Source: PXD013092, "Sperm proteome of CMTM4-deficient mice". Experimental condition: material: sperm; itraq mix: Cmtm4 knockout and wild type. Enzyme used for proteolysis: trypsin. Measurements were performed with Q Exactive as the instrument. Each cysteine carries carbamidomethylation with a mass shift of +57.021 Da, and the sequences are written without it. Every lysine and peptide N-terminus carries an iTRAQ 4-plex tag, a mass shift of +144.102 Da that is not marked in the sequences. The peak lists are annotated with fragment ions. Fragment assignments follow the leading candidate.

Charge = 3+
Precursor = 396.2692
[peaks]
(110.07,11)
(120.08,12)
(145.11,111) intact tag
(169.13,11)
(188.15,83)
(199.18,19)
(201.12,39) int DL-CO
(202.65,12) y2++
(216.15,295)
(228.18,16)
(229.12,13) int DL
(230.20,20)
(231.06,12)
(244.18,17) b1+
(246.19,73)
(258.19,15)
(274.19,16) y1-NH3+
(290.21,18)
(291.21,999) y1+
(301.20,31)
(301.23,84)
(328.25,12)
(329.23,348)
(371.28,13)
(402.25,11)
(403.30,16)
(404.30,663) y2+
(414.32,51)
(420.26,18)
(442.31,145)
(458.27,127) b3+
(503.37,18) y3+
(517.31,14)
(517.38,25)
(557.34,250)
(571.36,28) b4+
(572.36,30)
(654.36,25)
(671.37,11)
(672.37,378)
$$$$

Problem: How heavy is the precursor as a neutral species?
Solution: 1185.786 Da, the result of (m/z minus 1.00728) times 3.

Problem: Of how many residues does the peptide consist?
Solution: Residue count: 8.

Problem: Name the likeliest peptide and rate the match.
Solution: VVDLLVIK (90%)

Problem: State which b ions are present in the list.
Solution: b1, b3 and b4.

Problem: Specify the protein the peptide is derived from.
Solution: NADH dehydrogenase [ubiquinone] 1 alpha subcomplex subunit 6 (Ndufa6, Q9CQZ5), residues 81 to 88.